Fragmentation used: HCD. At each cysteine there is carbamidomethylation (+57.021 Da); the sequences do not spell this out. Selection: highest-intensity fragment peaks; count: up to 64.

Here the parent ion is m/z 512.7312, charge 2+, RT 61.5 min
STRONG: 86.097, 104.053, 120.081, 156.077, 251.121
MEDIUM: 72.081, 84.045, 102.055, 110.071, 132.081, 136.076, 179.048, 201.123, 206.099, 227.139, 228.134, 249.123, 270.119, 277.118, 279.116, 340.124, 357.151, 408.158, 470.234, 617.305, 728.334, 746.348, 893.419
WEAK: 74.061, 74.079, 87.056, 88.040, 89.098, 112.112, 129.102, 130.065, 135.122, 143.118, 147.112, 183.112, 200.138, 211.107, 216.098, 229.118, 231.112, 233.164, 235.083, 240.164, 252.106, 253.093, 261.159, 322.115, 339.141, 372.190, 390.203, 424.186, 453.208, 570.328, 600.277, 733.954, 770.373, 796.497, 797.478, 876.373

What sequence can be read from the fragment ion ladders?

Precursor neutral mass is 1023.448 Da (m/z 512.7312, charge state 2+).

We read the y series from the C-terminus, starting from water plus a proton (19.018):
y1 156.077: +137.059 = H
y2 270.119: +114.042 = N
y3 357.151: +87.032 = S
y4 470.234: +113.083 = L/I
y5 617.305: +147.071 = F
y6 746.348: +129.043 = E
y7 893.419: +147.071 = F
Step from the last y ion to MH+: 131.04 = M

b series read N-terminus first; origin at a proton (1.007):
b2 279.116: +278.109 = a gap that could be D + Y, or F + M
b3 408.158: +129.042 = E

It matches MFEFLSNH, which is 1023.448 Da by calculation. Caveat: nothing in these steps tells L from I.

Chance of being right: 99%
Peak assignments:
251.121 a2
86.097 imm L/I
104.053 imm M
120.081 imm F
156.077 y1
110.071 imm H
357.151 y3
279.116 b2
617.305 y5
277.118 internal FE
270.119 y2
746.348 y6
470.234 y4
201.123 internal LS
728.334 y6-H2O
893.419 y7
102.055 imm E
249.123 internal FE-CO
340.124 y3-NH3
84.045 imm E-H2O
408.158 b3
183.112 internal LS-H2O
253.093 y2-NH3
87.056 imm N
600.277 y5-NH3
233.164 internal FL-CO
424.186 internal FEF
339.141 y3-H2O
261.159 internal FL
453.208 y4-NH3
372.190 internal EFL-H2O
390.203 internal EFL